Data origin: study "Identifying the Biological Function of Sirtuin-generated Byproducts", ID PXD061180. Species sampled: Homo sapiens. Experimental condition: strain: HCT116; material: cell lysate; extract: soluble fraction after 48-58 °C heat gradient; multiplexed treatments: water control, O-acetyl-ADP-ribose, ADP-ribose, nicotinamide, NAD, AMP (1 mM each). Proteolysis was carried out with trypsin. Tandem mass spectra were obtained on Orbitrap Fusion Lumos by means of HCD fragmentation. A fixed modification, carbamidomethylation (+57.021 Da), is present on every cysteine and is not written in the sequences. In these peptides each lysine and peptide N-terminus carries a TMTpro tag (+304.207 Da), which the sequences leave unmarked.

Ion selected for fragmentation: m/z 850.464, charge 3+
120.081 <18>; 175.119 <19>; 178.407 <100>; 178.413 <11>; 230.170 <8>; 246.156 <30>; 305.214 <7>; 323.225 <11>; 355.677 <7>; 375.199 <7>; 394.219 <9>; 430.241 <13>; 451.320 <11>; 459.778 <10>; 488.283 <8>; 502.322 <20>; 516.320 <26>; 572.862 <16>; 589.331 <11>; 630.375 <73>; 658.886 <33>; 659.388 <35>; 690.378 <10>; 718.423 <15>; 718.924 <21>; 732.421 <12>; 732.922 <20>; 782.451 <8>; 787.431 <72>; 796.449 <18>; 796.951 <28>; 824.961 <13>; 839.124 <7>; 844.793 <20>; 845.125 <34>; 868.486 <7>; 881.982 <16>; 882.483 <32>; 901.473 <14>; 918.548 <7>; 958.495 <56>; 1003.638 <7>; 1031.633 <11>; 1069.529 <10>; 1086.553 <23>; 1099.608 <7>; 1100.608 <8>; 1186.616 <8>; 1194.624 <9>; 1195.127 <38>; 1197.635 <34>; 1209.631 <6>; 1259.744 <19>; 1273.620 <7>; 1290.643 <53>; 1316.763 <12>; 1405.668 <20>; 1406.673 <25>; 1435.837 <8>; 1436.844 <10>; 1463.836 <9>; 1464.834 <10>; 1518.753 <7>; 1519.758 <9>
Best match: RPVGGFLLDGFQGNPTTLEAR (0.99)
Explained intensity: 72%
Bonds covered: 15 of 20
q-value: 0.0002
Protein match: Queuine tRNA-ribosyltransferase accessory subunit 2 (QTRT2, Q9H974)
Location: 212-232
Residues the ladder does not order: R1-F6
Matched peaks:
- 175.12: y1
- 246.16: y2
- 375.20: y3
- 488.28: y4
- 589.33: y5
- 690.38: y6
- 787.43: y7
- 394.22: y7++
- 901.47: y8
- 958.50: y9
- 1086.55: y10
- 1290.64: y12
- 1405.67: y13
- 1518.75: y14
- 918.55: b6
- 459.78: b6++
- 1031.63: b7
- 516.32: b7++
- 572.86: b8++
- 1259.74: b9
- 630.38: b9++
- 1316.76: b10
- 658.89: b10++
- 1463.84: b11
- 732.42: b11++
- 796.45: b12++
- 824.96: b13++
- 881.98: b14++
- 1069.53: y10-NH3
- 1273.62: y12-NH3
- 1003.64: a7
- 1435.84: a11
- 844.79: prec-NH3+++
- 120.08: immonium F
- 305.21: cleaved tag
- 659.39: b10++ isotope
- 732.92: b11++ isotope
- 796.95: b12++ isotope
- 845.13: prec-NH3+++ isotope
- 882.48: b14++ isotope
- 1406.67: y13 isotope
- 1436.84: a11 isotope
- 1464.83: b11 isotope
- 1519.76: y14 isotope